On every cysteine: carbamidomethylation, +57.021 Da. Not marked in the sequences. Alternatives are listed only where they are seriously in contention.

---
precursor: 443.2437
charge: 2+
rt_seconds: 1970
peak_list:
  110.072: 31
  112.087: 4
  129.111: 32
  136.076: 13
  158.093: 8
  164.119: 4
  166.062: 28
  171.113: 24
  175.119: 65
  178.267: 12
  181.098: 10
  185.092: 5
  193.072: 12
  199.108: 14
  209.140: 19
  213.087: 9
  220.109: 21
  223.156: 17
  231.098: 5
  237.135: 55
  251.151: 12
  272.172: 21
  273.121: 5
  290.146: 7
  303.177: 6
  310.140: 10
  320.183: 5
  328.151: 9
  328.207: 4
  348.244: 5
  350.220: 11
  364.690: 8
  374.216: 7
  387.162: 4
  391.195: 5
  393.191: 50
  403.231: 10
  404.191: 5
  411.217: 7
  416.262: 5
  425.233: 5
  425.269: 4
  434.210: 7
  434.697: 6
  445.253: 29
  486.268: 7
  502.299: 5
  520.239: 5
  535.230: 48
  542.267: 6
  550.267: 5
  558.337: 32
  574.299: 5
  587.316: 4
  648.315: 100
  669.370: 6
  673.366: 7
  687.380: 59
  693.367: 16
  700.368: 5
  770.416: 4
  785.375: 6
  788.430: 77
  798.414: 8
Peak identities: y7 (788.430), y1 (175.119), y6 (687.380), y5 (558.337), y4 (445.253), a2 (171.113), b2 (199.108), b3-H2O (310.140), b2-H2O (181.098), b3 (328.151), y1-NH3 (158.093), y3 (374.216), y6-H2O (669.370), imm R-NH3 (112.087), y7-H2O (770.416)
Peptide matches:
* PTEIAQAR, very strong, 99%
PTMs: none | Theoretical neutral mass: 884.4716 Da | Matched intensity: 34% | Protein: Probable protein secretion protein, HlyD family (RHE_CH03250, Q2K572) | Residues: 111-118 | Organism: Rhizobium etli | Measured neutral mass: 884.473 Da | Order not shown by the fragments: Q6-A7

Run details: Sample species: Rhizobium etli CFN 42. Sample conditions: strain: CFN42; material: free-living cells; setting: free-living culture; time: 6 h growth; medium: minimal medium with ammonium chloride and succinate. The protease used was trypsin. MS2 spectra: HCD, acquired on LTQ.